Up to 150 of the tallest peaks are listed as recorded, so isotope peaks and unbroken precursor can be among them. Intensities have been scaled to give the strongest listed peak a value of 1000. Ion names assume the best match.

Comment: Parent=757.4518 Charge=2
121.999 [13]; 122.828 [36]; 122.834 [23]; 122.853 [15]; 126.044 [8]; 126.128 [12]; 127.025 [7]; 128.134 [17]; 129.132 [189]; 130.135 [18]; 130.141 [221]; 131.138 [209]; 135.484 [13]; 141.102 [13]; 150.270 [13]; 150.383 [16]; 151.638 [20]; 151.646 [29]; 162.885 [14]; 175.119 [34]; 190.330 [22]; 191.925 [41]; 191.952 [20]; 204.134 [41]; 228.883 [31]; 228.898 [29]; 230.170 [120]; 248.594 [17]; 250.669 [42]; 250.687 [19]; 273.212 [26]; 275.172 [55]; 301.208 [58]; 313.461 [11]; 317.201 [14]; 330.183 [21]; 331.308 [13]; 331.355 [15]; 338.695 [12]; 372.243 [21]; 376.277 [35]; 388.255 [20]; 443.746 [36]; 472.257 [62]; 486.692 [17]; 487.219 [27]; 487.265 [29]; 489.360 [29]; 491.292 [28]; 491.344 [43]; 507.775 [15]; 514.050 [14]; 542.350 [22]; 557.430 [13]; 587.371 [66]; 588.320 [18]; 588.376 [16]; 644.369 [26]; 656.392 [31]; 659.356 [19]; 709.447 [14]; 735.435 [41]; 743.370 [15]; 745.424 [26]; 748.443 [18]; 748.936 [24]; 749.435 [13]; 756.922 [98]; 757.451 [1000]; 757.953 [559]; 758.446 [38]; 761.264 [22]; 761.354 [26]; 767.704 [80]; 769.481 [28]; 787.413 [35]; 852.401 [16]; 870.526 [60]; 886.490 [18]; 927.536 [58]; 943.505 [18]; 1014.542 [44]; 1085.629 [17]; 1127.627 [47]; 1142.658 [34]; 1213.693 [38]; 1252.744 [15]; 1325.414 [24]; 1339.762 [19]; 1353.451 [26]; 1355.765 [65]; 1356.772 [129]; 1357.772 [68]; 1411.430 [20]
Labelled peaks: 175.119 is y1 +R, 644.369 is y6, 745.424 is y7 +T, 1085.629 is y10 +LNL, 1142.658 is y11 +G, 1213.693 is y12 +A, 301.208 is b1 +[+229.1629]-A, 372.243 is b2 +A, 542.350 is b4 +GL, 656.392 is b5 +N, 769.481 is b6 +L, 870.526 is b7 +T, 1252.744 is b11, 1339.762 is b12 +S, 273.212 is a1, 748.443 is parent-H2O++, 748.936 is parent-NH3++, 757.451 is parent++, 230.170 is tag ion, 126.128 is tag reporter, 128.134 is tag reporter, 129.132 is tag reporter, 130.135 is tag reporter, 130.141 is tag reporter, 131.138 is tag reporter, 749.435 is parent-NH3++ isotope, 757.953 is parent++ isotope
Proposed sequence: [+229.1629]-AAGLNLTPTALSR
How sure: 99%
PTMs: a TMT 6/10/11-plex tag on the N-terminus | Calculated mass: 1512.8827 Da | Mass error: +4.2 ppm | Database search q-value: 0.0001 | Neutral mass: 1512.889 Da | Order not fixed by the main ion series: P8-L11

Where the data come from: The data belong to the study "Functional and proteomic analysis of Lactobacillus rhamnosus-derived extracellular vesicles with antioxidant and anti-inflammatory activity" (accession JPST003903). Sample organism: Lacticaseibacillus rhamnosus. Experimental condition: strain: BS-Pro-8 (KCTC 15876BP); material: bacterial vesicles (extracellular vesicles and cell-derived vesicles, pooled); method: TMT 6-plex, nano-LC C18, Orbitrap Exploris 480; tmt channels: extracellular vesicles and cell-derived vesicles. The protein sample was treated with trypsin for digestion. How were the ions fragmented? By HCD.